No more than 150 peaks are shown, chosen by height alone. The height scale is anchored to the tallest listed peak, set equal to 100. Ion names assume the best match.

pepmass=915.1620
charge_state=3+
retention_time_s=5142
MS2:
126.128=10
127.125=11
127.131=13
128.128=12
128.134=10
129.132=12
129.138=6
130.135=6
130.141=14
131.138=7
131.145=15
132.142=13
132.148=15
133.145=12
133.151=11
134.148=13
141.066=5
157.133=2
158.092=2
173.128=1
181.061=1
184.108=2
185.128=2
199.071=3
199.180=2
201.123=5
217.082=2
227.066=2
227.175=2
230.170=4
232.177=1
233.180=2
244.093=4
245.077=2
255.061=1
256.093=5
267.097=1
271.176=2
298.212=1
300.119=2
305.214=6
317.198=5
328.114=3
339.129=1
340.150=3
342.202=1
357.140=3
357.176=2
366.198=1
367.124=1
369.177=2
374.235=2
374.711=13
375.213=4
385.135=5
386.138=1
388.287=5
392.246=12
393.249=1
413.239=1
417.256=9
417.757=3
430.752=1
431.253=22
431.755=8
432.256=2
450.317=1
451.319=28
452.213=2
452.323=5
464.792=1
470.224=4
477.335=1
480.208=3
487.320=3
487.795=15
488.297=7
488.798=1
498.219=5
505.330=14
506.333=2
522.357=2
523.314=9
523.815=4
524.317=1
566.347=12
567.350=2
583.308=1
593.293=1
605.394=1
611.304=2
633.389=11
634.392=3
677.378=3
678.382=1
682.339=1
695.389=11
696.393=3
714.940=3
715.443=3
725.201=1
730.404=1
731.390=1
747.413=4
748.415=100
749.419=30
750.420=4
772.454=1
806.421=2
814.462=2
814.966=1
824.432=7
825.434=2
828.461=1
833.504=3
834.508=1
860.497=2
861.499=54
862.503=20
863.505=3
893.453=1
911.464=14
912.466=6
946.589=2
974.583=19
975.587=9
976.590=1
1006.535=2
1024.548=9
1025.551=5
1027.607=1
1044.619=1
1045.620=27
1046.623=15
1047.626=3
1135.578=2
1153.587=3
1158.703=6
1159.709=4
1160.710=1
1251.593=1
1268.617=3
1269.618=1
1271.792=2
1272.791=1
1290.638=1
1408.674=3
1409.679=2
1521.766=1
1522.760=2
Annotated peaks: y1 +K[TMTpro] = 451.32 | y2 +D = 566.35 | y3 +E = 695.39 | y4 +E = 824.43 | y5 +S = 911.46 | y6 +L = 1024.55 | y7 +E = 1153.59 | y8 +D = 1268.62 | b1 +[TMTpro]-S = 392.25 | b2 +L = 505.33 | b3 +Q = 633.39 | b4 +D = 748.42 | b5 +I = 861.50 | b6 +I = 974.58 | b7 +A = 1045.62 | b8 +I = 1158.70 | b9 +L = 1271.79 | y3-H2O = 677.38 | y4-H2O = 806.42 | y5-H2O = 893.45 | y6-H2O = 1006.54 | y7-H2O = 1135.58 | y8-NH3 = 1251.59 | y10-CH4SO = 1408.67 | y11-CH4SO = 1521.77 | b2-H2O = 487.32 | b4-H2O = 730.40 | b4-NH3 = 731.39 | b7-H2O = 1027.61 | a2 = 477.34 | a3 = 605.39 | a5 = 833.50 | a6 = 946.59 | int IA-CO = 157.13 | int LS-CO = 173.13 | int IA = 185.13 | int SE-H2O = 199.07 | int II-CO = 199.18 | int LS = 201.12 | int SE = 217.08 | int DE-H2O = 227.07 | int II = 227.18 | int QD = 244.09 | int DE = 245.08 | int IIA = 298.21 | int DII = 342.20 | int LQD = 357.18 | int DIIA = 413.24 | whole tag = 305.21 | tag reporter = 126.13 | tag reporter = 127.13 | tag reporter = 127.13 | tag reporter = 128.13 | tag reporter = 128.13 | tag reporter = 129.13 | tag reporter = 129.14 | tag reporter = 130.14 | tag reporter = 130.14 | tag reporter = 131.14 | tag reporter = 131.15 | tag reporter = 132.14 | tag reporter = 132.15 | tag reporter = 133.15 | tag reporter = 133.15 | tag reporter = 134.15 | b1 isotope = 393.25 | y1 isotope = 452.32 | b2 isotope = 506.33 | y2 isotope = 567.35 | b3 isotope = 634.39 | y3-H2O isotope = 678.38 | y3 isotope = 696.39 | b4 isotope = 749.42 | b4 2nd isotope = 750.42 | y4 isotope = 825.43 | a5 isotope = 834.51 | b5 isotope = 862.50 | b5 2nd isotope = 863.51 | y5 isotope = 912.47 | b6 isotope = 975.59 | b6 2nd isotope = 976.59 | y6 isotope = 1025.55 | b7 isotope = 1046.62 | b7 2nd isotope = 1047.63 | b8 isotope = 1159.71 | b8 2nd isotope = 1160.71 | y8 isotope = 1269.62 | b9 isotope = 1272.79 | y10-CH4SO isotope = 1409.68 | y11-CH4SO isotope = 1522.76
Potential peptides: {"[TMTpro]-SLQDIIAILGM[Oxidation]DELSEEDK[TMTpro]": "90%"}
Chemical formula: C106[13C]14H201N23[15N]4O42S | Theoretical neutral mass: 2742.4494 Da | Precursor error: +5.4 ppm | Share of listed intensity explained: 78% | Bond coverage: 17 of 18 | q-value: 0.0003 | Observed mass: 2742.464 Da

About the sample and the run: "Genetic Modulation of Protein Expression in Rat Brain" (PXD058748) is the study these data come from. Sample organism: Rattus norvegicus. Sample conditions: material: whole brain. Digested with trypsin. These are HCD spectra acquired on Orbitrap Fusion.